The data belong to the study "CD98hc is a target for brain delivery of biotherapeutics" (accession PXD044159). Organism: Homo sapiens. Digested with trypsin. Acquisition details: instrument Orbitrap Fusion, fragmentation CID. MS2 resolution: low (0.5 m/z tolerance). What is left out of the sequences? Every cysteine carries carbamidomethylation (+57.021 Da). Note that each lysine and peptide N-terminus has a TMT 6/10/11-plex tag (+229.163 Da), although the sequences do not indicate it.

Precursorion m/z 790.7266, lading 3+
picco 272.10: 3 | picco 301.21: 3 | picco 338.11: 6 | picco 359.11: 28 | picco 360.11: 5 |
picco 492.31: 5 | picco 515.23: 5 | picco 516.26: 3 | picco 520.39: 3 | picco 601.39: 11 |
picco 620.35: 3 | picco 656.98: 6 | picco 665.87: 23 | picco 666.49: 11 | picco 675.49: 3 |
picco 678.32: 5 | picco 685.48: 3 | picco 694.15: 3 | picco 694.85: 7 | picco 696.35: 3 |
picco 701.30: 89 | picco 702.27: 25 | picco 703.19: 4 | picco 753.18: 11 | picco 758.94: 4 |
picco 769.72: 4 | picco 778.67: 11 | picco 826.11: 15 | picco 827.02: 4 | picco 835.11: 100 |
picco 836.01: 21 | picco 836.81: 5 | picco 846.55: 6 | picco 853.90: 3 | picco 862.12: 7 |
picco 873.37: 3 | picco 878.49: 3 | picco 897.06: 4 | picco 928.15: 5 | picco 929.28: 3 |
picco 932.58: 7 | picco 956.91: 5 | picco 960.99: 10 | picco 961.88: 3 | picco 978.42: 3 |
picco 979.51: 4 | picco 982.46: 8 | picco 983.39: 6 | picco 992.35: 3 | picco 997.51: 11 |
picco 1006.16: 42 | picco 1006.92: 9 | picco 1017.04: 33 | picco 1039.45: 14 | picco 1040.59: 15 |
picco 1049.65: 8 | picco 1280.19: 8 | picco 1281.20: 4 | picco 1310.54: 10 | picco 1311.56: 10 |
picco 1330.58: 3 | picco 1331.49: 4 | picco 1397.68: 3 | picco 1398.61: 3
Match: AGASGQPPSGPPGTGNEYGVSPR selected as M+1
Chance of being right: 0.80
Other possibilities: AGASGQPPSGPPGTGN(deam)EYGVSPR, 0.05; something unlisted, 0.15
A deamidated peptide is hard to tell from a heavier isotope of the unmodified one.
From protein: Junctional cadherin 5-associated protein (JCAD, Q9P266); Organism: Homo sapiens
Labelled peaks, taking the likeliest candidate:
  272.10 y(2)
  301.21 b(1)
  359.11 y(3)
  360.11 y(3) 13C
  515.23 y(5)
  665.87 y(13)^2
  678.32 y(6)
  696.35 b(14)^2
  701.30 b(6)
  702.27 b(6) 13C
  826.11 y(17)-H2O^2
  835.11 y(17)^2
  846.55 b(17)^2
  978.42 y(9)
  982.46 b(9)
  983.39 b(9) 13C
  1006.16 b(20)^2
  1039.45 b(10)
  1040.59 b(21)-H2O^2
  1049.65 b(21)^2
  1330.58 y(13)